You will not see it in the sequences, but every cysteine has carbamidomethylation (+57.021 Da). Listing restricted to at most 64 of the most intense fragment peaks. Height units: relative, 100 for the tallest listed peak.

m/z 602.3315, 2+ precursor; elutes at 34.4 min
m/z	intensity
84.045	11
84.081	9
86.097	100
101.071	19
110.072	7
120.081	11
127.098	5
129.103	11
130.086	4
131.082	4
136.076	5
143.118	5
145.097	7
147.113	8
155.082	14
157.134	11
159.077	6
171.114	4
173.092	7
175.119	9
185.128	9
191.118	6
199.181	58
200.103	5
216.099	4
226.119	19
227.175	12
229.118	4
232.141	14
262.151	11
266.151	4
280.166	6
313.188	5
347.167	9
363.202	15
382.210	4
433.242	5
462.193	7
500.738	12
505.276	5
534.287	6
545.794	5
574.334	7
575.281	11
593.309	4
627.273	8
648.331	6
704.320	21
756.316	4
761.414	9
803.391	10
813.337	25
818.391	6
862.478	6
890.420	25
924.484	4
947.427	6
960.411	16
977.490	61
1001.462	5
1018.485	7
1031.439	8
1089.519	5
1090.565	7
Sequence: IIDTLNTSQAK
Conf.: firm, 99%
Other contenders: none close
PTMs: none
Monoisotopic mass: 1202.6507 Da
Error: -1.8 ppm
Bonds covered: 7 of 10
Observed mass: 1202.648 Da
Order not shown by the fragments: D3-T4, S8-A10
Assigned peaks: {"Q-NH3 immonium": 84.045, "K-NH3 immonium": 84.081, "L/I immonium": 86.097, "Q immonium": 101.071, "y(1)-H2O": 129.103, "y(1)-NH3": 130.086, "y(1)": 147.113, "a(2)": 199.181, "b(2)": 227.175, "y(4)": 433.242, "y(5)": 534.287, "y(10)++": 545.794, "y(6)": 648.331, "y(7)": 761.414, "y(9)": 977.490, "y(10)": 1090.565}

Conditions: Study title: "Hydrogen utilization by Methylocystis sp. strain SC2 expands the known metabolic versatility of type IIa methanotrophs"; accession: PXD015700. Species of origin: Methylocystis hydrogenophila. The peptides come from proteins digested with trypsin. Mass spectrometer: Q Exactive.